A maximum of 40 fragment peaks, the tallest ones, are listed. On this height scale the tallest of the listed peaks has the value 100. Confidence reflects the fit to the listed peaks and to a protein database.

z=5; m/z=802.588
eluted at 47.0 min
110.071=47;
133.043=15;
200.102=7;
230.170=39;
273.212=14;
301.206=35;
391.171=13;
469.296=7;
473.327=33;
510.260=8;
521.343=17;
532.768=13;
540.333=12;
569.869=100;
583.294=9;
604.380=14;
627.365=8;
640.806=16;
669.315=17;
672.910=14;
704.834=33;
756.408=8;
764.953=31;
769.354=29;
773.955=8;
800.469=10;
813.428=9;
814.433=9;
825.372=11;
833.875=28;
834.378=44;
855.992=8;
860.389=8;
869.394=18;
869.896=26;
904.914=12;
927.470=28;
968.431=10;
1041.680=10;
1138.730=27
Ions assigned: 569.869 -> y6++ | 110.071 -> Imm-H | 834.378 -> b15++ isotope | 230.170 -> cleaved tag | 301.206 -> b1 | 704.834 -> b13++ | 473.327 -> y2 | 764.953 -> y10-H3PO4++ | 769.354 -> b14++ | 927.470 -> b8 | 833.875 -> b15++ | 1138.730 -> y6 | 869.896 -> b16++ isotope | 869.394 -> b16++ | 669.315 -> b12++ | 521.343 -> y5++ | 640.806 -> b11++ | 133.043 -> Imm-C(cam) | 672.910 -> y8-H3PO4++ | 604.380 -> y7-H3PO4++ | 273.212 -> a1 | 532.768 -> b9++ | 540.333 -> b4 | 904.914 -> b17++ | 1041.680 -> y5 | 968.431 -> b19-NH3++ | 800.469 -> y11-H3PO4++ | 814.433 -> b7 isotope | 813.428 -> b7 | 583.294 -> b10++ | 756.408 -> b6 | 627.365 -> b5 | 860.389 -> b16-H2O++ | 200.102 -> int. AQ | 469.296 -> b3
Peptide candidates: {"(tmt)-APAASEGNHTDGAEEAAGSC(cam)AQAPSHS(ph)PPNK(tmt)PK(tmt)": "98%"}
Mods: a TMT 6/10/11-plex tag on the N-terminus, carbamidomethylation on C20, phosphorylation on S27, a TMT 6/10/11-plex tag on K31 and a TMT 6/10/11-plex tag on K33 | Elemental formula: C156[13C]12H266N46[15N]3O60PS | Share of listed intensity explained: 94% | Cleavages seen: 19 of 32 | Protein match: Ubiquitin carboxyl-terminal hydrolase BAP1 (BAP1, Q92560) | Taxon: Homo sapiens

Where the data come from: Sample source (organism): Homo sapiens. Proteins were cut into peptides with trypsin. The mass spectrometer used for acquisition was Q Exactive.